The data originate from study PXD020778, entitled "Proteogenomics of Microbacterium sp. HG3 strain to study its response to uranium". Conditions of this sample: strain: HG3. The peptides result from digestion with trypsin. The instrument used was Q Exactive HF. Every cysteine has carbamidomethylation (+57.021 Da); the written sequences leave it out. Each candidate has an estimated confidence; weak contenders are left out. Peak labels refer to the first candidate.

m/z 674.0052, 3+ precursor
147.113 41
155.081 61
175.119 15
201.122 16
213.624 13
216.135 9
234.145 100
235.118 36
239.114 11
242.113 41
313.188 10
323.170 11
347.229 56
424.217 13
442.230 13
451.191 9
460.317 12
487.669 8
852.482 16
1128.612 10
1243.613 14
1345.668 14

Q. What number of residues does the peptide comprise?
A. Length: 19 residues.

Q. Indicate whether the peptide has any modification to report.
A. No, nothing to report.

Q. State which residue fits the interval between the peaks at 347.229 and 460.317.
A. Gap: 113.088 | Match: leucine or isoleucine (L/I) | Residue mass: 113.084

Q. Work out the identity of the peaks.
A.
| m/z | ion |
|---|---|
| 147.113 | y1 |
| 155.081 | b2 |
| 201.122 | VT internal |
| 216.135 | y2-H2O |
| 234.145 | y2 |
| 235.118 | PH internal |
| 239.114 | HT internal |
| 242.113 | b3 |
| 323.170 | b4-H2O |
| 347.229 | y3 |
| 424.217 | b5-H2O |
| 442.230 | b5 |
| 451.191 | PHTD internal |
| 460.317 | y4 |
| 852.482 | y8 |
| 1243.613 | y11 |

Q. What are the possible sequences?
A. PGSVTPHTDFEGTAYILSK
Certainty: 0.99